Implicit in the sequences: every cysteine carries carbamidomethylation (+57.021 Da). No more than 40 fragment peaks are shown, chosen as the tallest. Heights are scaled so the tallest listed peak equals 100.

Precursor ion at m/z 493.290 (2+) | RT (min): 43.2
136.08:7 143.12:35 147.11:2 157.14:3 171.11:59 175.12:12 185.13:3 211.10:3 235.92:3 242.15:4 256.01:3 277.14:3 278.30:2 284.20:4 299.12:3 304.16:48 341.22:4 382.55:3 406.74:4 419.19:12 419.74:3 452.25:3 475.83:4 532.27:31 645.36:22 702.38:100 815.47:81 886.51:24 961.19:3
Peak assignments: 175.12 = y1; 304.16 = y2; 419.19 = y3; 532.27 = y4; 645.36 = y5; 702.38 = y6; 815.47 = y7; 886.51 = y8; 171.11 = b2; 284.20 = b3; 341.22 = b4; 143.12 = a2; 157.14 = int AL-CO; 185.13 = int AL; 242.15 = int ALG
Peptide matches:
  VALGILN(+0.98)ER | 99%
PTMs: deamidation on N7
Elemental formula: C43H76N12O14
Monoisotopic mass: 984.5604 Da
Share of listed intensity explained: 91%
Source protein: PWWP domain-containing DNA repair factor 3B (PWWP3B, Q5H9M0)
Species: Homo sapiens

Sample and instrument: Species of origin: Homo sapiens. The proteins had been digested by trypsin. The method of fragmentation was HCD.